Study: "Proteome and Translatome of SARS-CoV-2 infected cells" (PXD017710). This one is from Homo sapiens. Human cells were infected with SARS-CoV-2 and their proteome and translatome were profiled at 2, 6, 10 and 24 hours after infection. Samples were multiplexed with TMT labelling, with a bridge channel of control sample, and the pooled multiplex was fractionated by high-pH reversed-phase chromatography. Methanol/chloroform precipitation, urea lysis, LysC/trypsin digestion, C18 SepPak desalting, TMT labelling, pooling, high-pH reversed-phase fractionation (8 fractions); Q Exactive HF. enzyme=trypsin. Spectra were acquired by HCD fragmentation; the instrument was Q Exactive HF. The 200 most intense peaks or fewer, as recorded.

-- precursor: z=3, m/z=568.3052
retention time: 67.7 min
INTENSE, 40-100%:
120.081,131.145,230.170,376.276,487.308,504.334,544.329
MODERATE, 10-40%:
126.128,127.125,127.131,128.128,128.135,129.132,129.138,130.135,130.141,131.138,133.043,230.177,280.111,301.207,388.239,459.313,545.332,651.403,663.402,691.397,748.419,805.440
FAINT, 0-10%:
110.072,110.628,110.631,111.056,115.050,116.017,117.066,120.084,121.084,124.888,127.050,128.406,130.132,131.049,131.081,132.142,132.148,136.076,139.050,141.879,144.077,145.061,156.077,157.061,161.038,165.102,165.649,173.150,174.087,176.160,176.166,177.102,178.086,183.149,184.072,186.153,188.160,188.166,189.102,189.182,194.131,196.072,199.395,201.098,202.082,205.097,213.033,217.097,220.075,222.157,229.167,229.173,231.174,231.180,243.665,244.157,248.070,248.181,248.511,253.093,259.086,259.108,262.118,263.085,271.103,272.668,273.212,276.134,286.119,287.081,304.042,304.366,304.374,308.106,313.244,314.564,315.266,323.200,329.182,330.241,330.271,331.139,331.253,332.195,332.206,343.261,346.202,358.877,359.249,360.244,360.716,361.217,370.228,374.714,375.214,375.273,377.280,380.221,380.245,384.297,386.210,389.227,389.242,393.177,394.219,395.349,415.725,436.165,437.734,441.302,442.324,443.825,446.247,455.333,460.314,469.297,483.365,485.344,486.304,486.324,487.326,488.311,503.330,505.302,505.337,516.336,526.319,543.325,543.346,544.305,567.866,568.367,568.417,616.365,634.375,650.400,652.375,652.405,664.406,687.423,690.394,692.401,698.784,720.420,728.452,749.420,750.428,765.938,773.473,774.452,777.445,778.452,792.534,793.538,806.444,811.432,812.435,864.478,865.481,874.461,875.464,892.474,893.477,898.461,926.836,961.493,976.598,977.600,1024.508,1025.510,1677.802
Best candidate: [TMT6plex]-ASVGFGGSC[Carbamidomethyl]FQK[TMT6plex]
Certainty: 99%
Formula: C70[13C]8H121N17[15N]2O21S
Monoisotopic mass: 1701.8914 Da
Protein match: UDP-glucose 6-dehydrogenase (UGDH, O60701)
Location: 268-279
Protein's organism: Homo sapiens
Neutral mass: 1701.894 Da
Order not fixed by the main ion series: none
Identified fragments: 115.050: int. GG, 117.066: int. GS-CO, 120.081: immonium F, 121.084: immonium F iso1, 126.128: reporter ion, 127.050: int. GS-H2O, 127.125: reporter ion, 127.131: reporter ion, 128.128: reporter ion, 128.135: reporter ion, 129.132: reporter ion, 129.138: reporter ion, 130.132: reporter ion, 130.135: reporter ion, 130.141: reporter ion, 131.138: reporter ion, 131.145: reporter ion, 132.142: reporter ion iso1, 132.148: reporter ion iso1, 133.043: immonium C(cam), 145.061: int. GS, 177.102: int. GF-CO, 184.072: int. GGS-H2O, 202.082: int. GGS, 205.097: int. GF, 220.075: int. SC[Carbamidomethyl]-CO, 230.170: whole tag, 231.174: whole tag iso1, 244.157: y2-NH3++, 248.070: int. SC[Carbamidomethyl], 262.118: int. GFG, 273.212: a1, 276.134: int. FQ, 280.111: int. C[Carbamidomethyl]F-CO, 301.207: b1, 308.106: int. C[Carbamidomethyl]F, 359.249: y1-NH3, 360.244: a2, 370.228: b2-H2O, 376.276: y1, 377.280: y1 iso1, 388.239: b2, 389.242: b2 iso1, 436.165: int. C[Carbamidomethyl]FQ, 459.313: a3, 460.314: a3 iso1, 469.297: b3-H2O, 486.324: y2-H2O, 487.308: b3, 487.326: y2-H2O iso1, 488.311: b3 iso1, 504.334: y2, 505.337: y2 iso1, 516.336: a4, 526.319: b4-H2O, 544.329: b4, 545.332: b4 iso1, 634.375: y3-NH3, 651.403: y3, 652.405: y3 iso1, 663.402: a5, 664.406: a5 iso1, 691.397: b5, 692.401: b5 iso1, 720.420: a6, 748.419: b6, 749.420: b6 iso1, 750.428: b6 iso2, 777.445: a7, 778.452: a7 iso1, 805.440: b7, 806.444: b7 iso1, 811.432: y4, 812.435: y4 iso1, 864.478: a8, 865.481: a8 iso1, 874.461: b8-H2O, 875.464: b8-H2O iso1, 892.474: b8, 893.477: b8 iso1, 898.461: y5